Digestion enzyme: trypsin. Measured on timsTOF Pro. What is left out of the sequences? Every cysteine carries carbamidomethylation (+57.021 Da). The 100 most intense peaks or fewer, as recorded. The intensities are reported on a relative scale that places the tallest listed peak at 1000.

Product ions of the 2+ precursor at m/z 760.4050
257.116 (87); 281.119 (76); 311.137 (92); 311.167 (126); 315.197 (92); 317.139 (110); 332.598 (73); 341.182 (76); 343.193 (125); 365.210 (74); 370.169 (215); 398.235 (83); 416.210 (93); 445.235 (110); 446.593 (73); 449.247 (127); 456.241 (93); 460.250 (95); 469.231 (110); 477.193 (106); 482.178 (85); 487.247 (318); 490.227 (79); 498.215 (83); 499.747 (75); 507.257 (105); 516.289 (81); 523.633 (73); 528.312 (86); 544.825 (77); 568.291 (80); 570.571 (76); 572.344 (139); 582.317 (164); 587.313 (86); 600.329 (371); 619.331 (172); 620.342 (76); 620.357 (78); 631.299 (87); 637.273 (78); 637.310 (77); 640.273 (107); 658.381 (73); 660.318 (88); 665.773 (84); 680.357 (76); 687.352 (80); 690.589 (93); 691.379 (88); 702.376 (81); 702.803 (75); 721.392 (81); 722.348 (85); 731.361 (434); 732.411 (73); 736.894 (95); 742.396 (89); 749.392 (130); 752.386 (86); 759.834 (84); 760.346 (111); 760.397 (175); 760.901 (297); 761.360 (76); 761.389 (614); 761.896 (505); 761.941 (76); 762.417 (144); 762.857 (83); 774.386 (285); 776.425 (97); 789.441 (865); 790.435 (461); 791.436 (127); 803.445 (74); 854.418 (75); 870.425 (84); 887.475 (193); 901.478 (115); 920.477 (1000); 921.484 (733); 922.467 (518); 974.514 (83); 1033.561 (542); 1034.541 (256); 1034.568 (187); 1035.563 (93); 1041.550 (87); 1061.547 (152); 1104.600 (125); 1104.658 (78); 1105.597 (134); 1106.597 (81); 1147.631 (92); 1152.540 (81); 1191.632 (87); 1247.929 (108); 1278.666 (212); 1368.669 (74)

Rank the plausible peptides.
#1 VAASSAIMGLIETTR	0.99

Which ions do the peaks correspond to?
920.477,y8+
789.441,y7+
921.484,y8+ isotope
1033.561,y9+
731.361,b8+
600.329,b7+
487.247,b6+
1278.666,y12+
1034.568,y9+ isotope
619.331,y5+
582.317,b7-H2O+
1105.597,y10+ isotope
311.167,b4-H2O+
1104.600,y10+
901.478,b10+
469.231,b6-H2O+
416.210,b5+
1035.563,y9+ 2nd isotope
1191.632,y11+
587.313,y11-H2O++
1106.597,y10+ 2nd isotope
732.411,y6+
Probable second peptide in the scan: YPNLFISLEPNSK/2 at m/z 761.39, with y4+ 445.235, y8+ 887.475, y9+ 1034.541, y10+ 1147.631